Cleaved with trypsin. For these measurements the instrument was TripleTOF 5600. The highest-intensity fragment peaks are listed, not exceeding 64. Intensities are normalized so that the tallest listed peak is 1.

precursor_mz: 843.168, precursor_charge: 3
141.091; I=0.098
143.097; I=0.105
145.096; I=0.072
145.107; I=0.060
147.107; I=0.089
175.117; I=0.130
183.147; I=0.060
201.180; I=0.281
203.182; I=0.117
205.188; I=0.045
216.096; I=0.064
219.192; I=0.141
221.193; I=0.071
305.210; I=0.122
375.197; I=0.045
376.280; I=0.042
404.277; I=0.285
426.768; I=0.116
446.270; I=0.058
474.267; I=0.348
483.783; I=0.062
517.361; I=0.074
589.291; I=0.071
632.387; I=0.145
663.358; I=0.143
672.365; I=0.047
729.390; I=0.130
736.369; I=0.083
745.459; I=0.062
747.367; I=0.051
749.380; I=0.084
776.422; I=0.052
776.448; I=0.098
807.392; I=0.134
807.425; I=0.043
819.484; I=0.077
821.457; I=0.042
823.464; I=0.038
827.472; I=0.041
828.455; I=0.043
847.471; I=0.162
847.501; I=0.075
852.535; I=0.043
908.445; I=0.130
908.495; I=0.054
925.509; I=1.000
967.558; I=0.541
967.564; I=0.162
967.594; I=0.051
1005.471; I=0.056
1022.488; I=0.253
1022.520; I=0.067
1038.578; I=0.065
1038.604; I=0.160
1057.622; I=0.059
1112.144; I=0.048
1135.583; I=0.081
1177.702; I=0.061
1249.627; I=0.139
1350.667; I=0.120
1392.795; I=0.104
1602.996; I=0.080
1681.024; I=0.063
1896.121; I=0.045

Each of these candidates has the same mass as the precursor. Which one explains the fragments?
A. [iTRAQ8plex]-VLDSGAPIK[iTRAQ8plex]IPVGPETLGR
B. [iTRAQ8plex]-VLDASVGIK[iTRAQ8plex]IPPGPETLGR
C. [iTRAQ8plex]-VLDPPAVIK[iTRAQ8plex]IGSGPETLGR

(A)

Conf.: 0.99
Labelled peaks:
ion	m/z
y1	175.12
internal SGA	216.10
cleaved tag	305.21
a1	376.28
b1	404.28
y4	446.27
b2	517.36
b3	632.39
y6	672.37
y7	729.39
b9^2	745.46
b5	776.45
a6	819.48
y8	828.46
b6	847.47
y9-17	908.50
y9	925.51
y10	1038.60
b8	1057.62
b10	1603.00
y13	1681.02
y16	1896.12